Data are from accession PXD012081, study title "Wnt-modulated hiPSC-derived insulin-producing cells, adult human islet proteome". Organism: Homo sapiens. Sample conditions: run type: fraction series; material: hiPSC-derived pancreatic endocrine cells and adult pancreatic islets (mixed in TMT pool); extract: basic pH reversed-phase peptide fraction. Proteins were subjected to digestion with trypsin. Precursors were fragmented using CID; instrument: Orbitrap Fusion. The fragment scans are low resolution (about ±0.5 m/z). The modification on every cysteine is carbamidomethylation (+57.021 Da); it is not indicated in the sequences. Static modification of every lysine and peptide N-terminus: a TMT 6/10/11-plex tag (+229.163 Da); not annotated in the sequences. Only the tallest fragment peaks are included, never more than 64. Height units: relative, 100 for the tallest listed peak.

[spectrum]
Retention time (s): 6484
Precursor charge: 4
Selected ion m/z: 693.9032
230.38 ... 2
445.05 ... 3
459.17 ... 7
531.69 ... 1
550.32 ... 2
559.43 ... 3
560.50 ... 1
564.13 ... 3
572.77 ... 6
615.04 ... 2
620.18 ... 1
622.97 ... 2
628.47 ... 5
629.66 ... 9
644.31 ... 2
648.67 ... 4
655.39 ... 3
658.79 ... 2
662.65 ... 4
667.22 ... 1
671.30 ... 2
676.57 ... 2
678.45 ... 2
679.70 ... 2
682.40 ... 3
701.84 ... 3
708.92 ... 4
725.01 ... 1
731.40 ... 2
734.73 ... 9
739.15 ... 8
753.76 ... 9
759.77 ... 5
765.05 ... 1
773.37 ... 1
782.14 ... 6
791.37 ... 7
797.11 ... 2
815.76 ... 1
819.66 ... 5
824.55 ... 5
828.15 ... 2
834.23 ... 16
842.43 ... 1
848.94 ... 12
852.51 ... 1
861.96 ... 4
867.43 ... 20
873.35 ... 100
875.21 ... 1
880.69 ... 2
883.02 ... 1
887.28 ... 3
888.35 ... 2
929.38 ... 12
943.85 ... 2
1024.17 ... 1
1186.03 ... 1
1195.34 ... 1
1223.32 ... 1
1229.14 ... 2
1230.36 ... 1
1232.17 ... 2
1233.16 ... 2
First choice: SLEKPLECIKGEEGIQVR
Estimated probability: 0.99
Modifications: only the fixed ones
Molecular formula: C113[13C]12H213N28[15N]3O36S
Share of listed intensity explained: 29%
Bond coverage: 10 of 17
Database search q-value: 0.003
Species: Homo sapiens
Observed mass: 2771.584 Da
Order taken from the database: S1-L2, P5-L6, C8-K10, G11-E12, I15-Q16, V17-R18
Annotated peaks: b16³⁺ at 834.23 | y14²⁺ at 929.38 | b13³⁺ at 734.73 | b14³⁺ at 753.76 | b10³⁺ at 629.66 | y15³⁺ at 739.15 | b4²⁺ at 459.17 | y5 at 572.77 | y16³⁺ at 782.14 | y11²⁺ at 759.77 | b3 at 559.43 | y6 at 701.84 | b6²⁺ at 564.13 | b3+i at 560.50